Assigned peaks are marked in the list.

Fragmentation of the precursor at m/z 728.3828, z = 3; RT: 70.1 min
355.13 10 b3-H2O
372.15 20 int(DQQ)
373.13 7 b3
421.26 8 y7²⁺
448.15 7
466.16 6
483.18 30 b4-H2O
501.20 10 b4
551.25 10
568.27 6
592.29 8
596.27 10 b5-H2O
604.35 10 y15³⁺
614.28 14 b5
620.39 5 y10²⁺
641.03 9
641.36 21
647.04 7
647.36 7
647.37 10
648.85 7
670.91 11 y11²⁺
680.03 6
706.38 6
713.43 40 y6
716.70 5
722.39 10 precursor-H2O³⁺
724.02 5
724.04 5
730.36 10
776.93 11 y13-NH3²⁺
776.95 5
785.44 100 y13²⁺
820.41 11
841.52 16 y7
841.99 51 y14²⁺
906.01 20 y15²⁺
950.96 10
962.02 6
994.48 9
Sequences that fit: {"EDQQIDNTWIVKPINLTR": "strong, 90%"}
Elemental formula: C96H155N27O31
Error: -5.3 ppm
Explained intensity: 69%
Backbone bonds with an ion: 7 of 17
Neutral mass: 2182.127 Da
Order not shown by the fragments: E1-Q3, D6-N7, W9-V11, P13-R18

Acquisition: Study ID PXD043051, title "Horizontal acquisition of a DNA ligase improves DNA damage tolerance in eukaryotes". Material from Adineta vaga was analysed. Experimental condition: material: whole animal soluble protein extract. The enzyme used for digestion was trypsin. MS instrument: timsTOF Pro.